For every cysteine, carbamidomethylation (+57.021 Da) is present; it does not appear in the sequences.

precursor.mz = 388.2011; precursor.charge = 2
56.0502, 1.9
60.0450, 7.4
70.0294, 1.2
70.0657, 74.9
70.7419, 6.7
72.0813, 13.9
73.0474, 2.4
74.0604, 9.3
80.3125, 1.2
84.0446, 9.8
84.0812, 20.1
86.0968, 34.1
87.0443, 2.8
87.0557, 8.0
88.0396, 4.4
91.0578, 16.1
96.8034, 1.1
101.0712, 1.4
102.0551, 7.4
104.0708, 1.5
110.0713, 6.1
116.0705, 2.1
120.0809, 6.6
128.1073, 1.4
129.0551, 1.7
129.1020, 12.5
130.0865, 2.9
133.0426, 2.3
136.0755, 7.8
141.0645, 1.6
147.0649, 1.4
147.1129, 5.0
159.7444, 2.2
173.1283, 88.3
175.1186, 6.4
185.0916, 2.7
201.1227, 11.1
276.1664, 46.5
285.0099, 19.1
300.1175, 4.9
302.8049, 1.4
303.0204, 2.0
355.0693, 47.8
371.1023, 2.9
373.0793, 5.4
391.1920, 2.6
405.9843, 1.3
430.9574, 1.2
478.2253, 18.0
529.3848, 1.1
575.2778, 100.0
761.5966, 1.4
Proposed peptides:
1) SLPSDTR, 95%
Modified residues: none
Calculated mass: 774.3872 Da
Precursor error: +0.6 ppm
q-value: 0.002
Protein: Plasma protease C1 inhibitor (SERPING1, P05155)
Position in protein: 280-286
Measured neutral mass: 774.388 Da
Cleavage: one end was not made by the enzyme
Order not fixed by the main ion series: S1-L2
Peak identities: [(175.12, "y(1)"), (276.17, "y(2)"), (391.19, "y(3)"), (478.23, "y(4)"), (575.28, "y(5)"), (201.12, "b(2)"), (60.05, "a(1)"), (173.13, "a(2)"), (185.09, "PS internal"), (300.12, "PSD internal"), (70.07, "P immonium"), (74.06, "T immonium"), (86.10, "L/I immonium"), (88.04, "D immonium")]

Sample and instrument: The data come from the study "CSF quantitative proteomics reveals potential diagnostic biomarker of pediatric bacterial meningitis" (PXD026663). The biological material was derived from Homo sapiens. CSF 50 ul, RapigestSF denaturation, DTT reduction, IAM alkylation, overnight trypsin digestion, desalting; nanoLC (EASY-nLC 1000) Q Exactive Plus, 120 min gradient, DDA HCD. Digestion: trypsin. These are deconvoluted peaks, so an ion of higher charge, the precursor included, can appear at its 1+ m/z.